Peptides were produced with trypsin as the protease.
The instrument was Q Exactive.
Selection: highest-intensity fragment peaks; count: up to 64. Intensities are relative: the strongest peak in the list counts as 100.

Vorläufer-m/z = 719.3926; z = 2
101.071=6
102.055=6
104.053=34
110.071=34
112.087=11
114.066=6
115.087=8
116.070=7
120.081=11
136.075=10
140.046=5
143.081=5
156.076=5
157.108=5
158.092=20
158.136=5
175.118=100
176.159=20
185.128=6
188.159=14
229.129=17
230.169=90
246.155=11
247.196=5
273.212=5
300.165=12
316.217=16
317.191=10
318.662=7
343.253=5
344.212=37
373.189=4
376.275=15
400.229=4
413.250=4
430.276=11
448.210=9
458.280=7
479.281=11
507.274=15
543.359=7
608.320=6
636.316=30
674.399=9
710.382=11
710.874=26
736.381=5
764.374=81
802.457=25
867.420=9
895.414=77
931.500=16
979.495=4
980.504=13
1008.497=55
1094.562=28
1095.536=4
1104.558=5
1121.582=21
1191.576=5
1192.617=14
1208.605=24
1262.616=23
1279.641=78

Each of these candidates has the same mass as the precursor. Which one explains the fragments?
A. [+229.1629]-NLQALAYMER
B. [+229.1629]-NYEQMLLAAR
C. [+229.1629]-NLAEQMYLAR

Option B: [+229.1629]-NYEQMLLAAR. The matched b and y ions number 3 for A, 17 for B and 5 for C.

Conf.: very high
Fragment assignments: 175.12 y_1, 246.16 y_2, 317.19 y_3, 430.28 y_4, 543.36 y_5, 674.40 y_6, 802.46 y_7, 931.50 y_8, 1094.56 y_9, 344.21 b_1, 507.27 b_2, 636.32 b_3, 764.37 b_4, 895.41 b_5, 1008.50 b_6, 1121.58 b_7, 1192.62 b_8, 157.11 y_1-H2O, 158.09 y_1-NH3, 229.13 y_2-NH3, 300.17 y_3-NH3, 413.25 y_4-NH3, 1104.56 b_7-NH3, 316.22 a_1, 479.28 a_2, 608.32 a_3, 736.38 a_4, 867.42 a_5, 980.50 a_6, 710.38 precursor-H2O^2, 710.87 precursor-NH3^2, 115.09 int AA-CO, 143.08 int AA, 185.13 int LA, 373.19 int QML, 101.07 imm. Q, 102.06 imm. E, 104.05 imm. M, 112.09 imm. R-NH3, 136.08 imm. Y, 230.17 intact tag